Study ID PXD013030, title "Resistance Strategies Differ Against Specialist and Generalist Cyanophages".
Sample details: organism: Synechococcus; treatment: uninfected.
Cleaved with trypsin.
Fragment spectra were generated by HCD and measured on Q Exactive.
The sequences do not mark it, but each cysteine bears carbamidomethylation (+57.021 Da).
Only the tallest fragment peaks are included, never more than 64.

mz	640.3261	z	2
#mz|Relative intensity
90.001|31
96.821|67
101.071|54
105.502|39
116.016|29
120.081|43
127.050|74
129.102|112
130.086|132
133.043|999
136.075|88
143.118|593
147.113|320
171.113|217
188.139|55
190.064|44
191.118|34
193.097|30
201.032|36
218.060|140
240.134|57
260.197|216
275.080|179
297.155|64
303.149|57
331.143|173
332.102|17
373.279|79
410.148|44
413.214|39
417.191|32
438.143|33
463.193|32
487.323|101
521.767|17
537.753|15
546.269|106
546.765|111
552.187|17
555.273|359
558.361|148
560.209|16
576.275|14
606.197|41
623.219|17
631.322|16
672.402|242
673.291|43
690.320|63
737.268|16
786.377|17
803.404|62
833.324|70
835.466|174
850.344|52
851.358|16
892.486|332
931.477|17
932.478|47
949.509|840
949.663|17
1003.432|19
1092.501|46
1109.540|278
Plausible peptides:
* GLCGGYNANIIK 0.99
Calculated mass: 1278.6391 Da
Precursor mass error: -1.1 ppm
Share of listed intensity explained: 82%
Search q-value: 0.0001
Order not fixed by the main ion series: G1-L2
Annotation:
147.113 → y1
260.197 → y2
373.279 → y3
487.323 → y4
558.361 → y5
672.402 → y6
835.466 → y7
892.486 → y8
949.509 → y9
1109.540 → y10
555.273 → y10++
171.113 → b2
331.143 → b3
129.102 → y1-H2O
130.086 → y1-NH3
932.478 → y9-NH3
546.765 → y10-NH3++
1003.432 → b10-NH3
143.118 → a2
303.149 → a3
631.322 → parent-H2O++
190.064 → int(CG-CO)
218.060 → int(CG)
275.080 → int(CGG)
413.214 → int(NANI)
438.143 → int(CGGY)
463.193 → int(YNAN)
133.043 → Imm-C(cam)
136.075 → Imm-Y